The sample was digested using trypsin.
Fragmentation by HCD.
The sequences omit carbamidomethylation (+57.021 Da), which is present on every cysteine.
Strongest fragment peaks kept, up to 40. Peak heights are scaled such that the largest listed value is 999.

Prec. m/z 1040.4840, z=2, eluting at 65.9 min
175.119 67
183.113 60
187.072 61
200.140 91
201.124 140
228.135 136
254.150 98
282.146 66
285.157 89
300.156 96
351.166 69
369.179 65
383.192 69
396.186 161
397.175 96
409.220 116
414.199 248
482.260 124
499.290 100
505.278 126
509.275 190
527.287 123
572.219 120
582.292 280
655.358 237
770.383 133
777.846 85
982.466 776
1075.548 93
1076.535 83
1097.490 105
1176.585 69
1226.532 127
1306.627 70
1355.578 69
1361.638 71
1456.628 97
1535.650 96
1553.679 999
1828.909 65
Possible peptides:
1) EGINLPTEEDPDDFVFSR: 99%
Elemental formula: C91H134N22O34
Precursor error: +4.9 ppm
Cleavages seen: 13 of 17
Neutral mass: 2078.953 Da
Order not fixed by the main ion series: E1-G2, P11-D12, F14-V15, F16-S17
Assignments: y13 (1553.679) | y8 (982.466) | b4 (414.199) | y5 (655.358) | b5-H2O (509.275) | b4-H2O (396.186) | internal IN (228.135) | y6 (770.383) | y10 (1226.532) | b5 (527.287) | internal PTEED (572.219) | y3 (409.220) | y9 (1097.490) | a5 (499.290) | y12 (1456.628) | b3 (300.156) | b4-NH3 (397.175) | internal IN-CO (200.140) | internal GIN (285.157) | y11 (1355.578) | y1 (175.119) | b3-H2O (282.146) | b2 (187.072)